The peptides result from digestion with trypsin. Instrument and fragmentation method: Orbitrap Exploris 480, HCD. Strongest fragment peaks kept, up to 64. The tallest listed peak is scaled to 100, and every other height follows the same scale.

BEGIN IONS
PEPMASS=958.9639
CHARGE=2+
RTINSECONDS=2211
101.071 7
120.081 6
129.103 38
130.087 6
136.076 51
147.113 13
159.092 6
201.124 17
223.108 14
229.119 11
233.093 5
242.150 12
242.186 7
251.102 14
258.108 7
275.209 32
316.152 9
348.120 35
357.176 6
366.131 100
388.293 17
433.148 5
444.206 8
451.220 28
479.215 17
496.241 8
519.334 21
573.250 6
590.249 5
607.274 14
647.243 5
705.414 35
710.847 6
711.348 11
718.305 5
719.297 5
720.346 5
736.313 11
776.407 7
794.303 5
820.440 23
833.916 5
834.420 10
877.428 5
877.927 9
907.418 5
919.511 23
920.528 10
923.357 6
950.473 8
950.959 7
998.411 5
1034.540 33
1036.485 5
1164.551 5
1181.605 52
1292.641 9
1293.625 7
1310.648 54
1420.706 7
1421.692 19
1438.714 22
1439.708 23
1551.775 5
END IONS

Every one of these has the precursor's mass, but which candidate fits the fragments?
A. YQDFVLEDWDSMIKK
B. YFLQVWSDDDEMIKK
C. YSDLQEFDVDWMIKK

(C)

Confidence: near certain
Marked peaks: 101.071 (immonium Q); 120.081 (immonium F); 129.103 (y1-H2O); 130.087 (y1-NH3); 136.076 (immonium Y); 147.113 (y1); 159.092 (immonium W); 201.124 (int. DL-CO); 223.108 (a2); 229.119 (int. DL); 233.093 (b2-H2O); 242.150 (int. LQ); 242.186 (int. IK); 251.102 (b2); 258.108 (int. QE); 275.209 (y2); 316.152 (int. SDL); 348.120 (b3-H2O); 357.176 (int. DLQ); 366.131 (b3); 388.293 (y3); 451.220 (a4); 479.215 (b4); 519.334 (y4); 590.249 (b5-NH3); 607.274 (b5); 705.414 (y5); 710.847 (y11-H2O(2+)); 711.348 (y11-NH3(2+)); 718.305 (b6-H2O); 719.297 (b6-NH3); 736.313 (b6); 820.440 (y6); 833.916 (y13(2+)); 834.420 (y13(2+) isotope); 877.428 (y14(2+)); 877.927 (y14(2+) isotope); 919.511 (y7); 998.411 (b8); 1034.540 (y8); 1181.605 (y9); 1292.641 (y10-H2O); 1293.625 (y10-NH3); 1310.648 (y10); 1420.706 (y11-H2O); 1421.692 (y11-NH3); 1438.714 (y11); 1439.708 (y11 isotope)